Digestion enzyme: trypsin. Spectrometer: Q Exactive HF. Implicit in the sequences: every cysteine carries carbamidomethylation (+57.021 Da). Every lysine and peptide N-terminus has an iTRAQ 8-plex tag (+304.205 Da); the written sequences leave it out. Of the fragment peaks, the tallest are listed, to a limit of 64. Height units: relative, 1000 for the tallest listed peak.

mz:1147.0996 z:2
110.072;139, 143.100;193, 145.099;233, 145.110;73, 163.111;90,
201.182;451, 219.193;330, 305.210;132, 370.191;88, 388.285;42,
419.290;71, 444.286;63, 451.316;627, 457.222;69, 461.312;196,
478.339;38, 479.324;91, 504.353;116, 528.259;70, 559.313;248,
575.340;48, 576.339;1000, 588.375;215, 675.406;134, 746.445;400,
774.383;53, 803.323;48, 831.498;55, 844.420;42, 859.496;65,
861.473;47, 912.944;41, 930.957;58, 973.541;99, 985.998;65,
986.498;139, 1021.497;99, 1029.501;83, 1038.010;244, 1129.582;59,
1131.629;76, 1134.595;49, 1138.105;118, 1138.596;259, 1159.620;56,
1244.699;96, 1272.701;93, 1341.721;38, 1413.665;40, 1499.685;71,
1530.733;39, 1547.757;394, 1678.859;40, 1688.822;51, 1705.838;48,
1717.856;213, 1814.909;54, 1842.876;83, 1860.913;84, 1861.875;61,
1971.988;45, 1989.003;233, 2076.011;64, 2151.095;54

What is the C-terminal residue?
K = lysine.

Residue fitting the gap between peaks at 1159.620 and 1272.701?
That is a gap of 113.081, so it matches leucine or isoleucine (L/I) (residue mass 113.084).

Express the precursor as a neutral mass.
From (m/z − 1.00728) × 2 we get 2292.185 Da.

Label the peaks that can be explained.
451.316 = y1 | 588.375 = y2 | 675.406 = y3 | 746.445 = y4 | 861.473 = y5 | 1021.497 = y6 | 1134.595 = y7 | 1717.856 = y12 | 461.312 = b1 | 576.339 = b2 | 859.496 = b5 | 973.541 = b6 | 1159.620 = b7 | 1272.701 = b8 | 1547.757 = b10 | 774.383 = b10 2+ | 1705.838 = b12 | 1842.876 = b13 | 1814.909 = y13-H2O | 559.313 = b2-NH3 | 1530.733 = b10-NH3 | 1688.822 = b12-NH3 | 844.420 = b12-H2O 2+ | 912.944 = b13-H2O 2+ | 831.498 = a5 | 1244.699 = a8 | 1138.105 = parent-H2O 2+ | 1138.596 = parent-NH3 2+ | 110.072 = imm. H | 305.210 = whole tag

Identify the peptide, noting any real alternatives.
- RDPSVNWICDASHK: 0.99

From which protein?
Ribosomal protein L15 (C7M84_003377, A0A423TN92), residues 144 to 157.

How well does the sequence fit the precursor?
The m/z calculates to 1147.1020, so the error is -2.1 ppm.

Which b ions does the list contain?
b1, b2, b5, b6, b7, b8, b10, b12 and b13.

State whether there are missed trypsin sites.
1 skipped, after R1.